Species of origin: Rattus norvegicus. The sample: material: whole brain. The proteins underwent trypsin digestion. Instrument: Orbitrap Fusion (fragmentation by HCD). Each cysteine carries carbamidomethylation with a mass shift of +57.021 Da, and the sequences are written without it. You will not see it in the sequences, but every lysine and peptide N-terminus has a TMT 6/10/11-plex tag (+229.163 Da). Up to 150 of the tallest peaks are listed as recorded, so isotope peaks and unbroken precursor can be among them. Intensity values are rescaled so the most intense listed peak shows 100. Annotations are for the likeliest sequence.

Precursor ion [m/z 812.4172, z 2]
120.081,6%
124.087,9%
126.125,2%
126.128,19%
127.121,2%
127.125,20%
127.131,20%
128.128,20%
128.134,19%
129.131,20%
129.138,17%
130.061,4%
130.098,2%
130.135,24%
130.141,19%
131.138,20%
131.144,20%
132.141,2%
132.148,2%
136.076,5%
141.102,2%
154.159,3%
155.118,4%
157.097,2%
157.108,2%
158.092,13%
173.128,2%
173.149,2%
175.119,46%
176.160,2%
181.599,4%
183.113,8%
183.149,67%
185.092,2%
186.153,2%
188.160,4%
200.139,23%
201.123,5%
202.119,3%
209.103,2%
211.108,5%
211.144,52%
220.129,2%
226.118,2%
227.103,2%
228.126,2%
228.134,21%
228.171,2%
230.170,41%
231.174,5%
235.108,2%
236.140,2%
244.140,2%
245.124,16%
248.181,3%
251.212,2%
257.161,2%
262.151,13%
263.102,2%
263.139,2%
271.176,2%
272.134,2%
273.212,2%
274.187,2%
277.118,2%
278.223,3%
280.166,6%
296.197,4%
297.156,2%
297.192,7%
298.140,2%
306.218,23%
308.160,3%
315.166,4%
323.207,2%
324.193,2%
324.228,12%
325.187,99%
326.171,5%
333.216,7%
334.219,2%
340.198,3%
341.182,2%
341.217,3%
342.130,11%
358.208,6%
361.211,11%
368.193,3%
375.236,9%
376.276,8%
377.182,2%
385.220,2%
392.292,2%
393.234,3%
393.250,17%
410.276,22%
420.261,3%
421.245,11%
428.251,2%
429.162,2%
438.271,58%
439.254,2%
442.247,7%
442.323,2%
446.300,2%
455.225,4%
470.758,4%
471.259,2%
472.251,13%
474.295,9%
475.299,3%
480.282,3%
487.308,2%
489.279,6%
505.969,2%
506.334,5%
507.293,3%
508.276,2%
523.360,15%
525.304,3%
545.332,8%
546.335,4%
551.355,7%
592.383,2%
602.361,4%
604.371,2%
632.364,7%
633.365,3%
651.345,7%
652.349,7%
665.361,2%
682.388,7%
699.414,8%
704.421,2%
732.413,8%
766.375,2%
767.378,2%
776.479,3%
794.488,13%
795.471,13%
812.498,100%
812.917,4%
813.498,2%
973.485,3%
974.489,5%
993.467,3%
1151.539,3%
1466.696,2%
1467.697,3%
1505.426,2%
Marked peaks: 175.119 is y1, 230.170 is whole tag, 130.135 is reporter ion, 128.128 is reporter ion, 127.125 is reporter ion, 131.144 is reporter ion, 127.131 is reporter ion, 129.131 is reporter ion, 131.138 is reporter ion, 126.128 is reporter ion, 130.141 is reporter ion, 128.134 is reporter ion, 129.138 is reporter ion, 158.092 is y1-NH3, 361.211 is b1, 474.295 is b2, 375.236 is y3, 545.332 is b3, 651.345 is y5, 333.216 is a1, 632.364 is b4, 120.081 is immonium F, 358.208 is y3-NH3, 231.174 is whole tag iso1, 546.335 is b3 iso1, 973.485 is b7, 633.365 is b4 iso1, 475.299 is b2 iso1, 157.108 is y1-H2O, 257.161 is y2-NH3, 274.187 is y2, 604.371 is a4, 126.125 is reporter ion, 766.375 is y6, 334.219 is a1 iso1, 446.300 is a2, 127.121 is reporter ion, 132.141 is reporter ion iso1, 132.148 is reporter ion iso1
Candidate: MLASPEDFETVR (fairly confident)
PTMs: only the fixed ones
Elemental formula: C68[13C]4H115N16[15N]O23S
Mass error: +1.3 ppm
Backbone bonds with an ion: 9 of 11
Observed mass: 1622.820 Da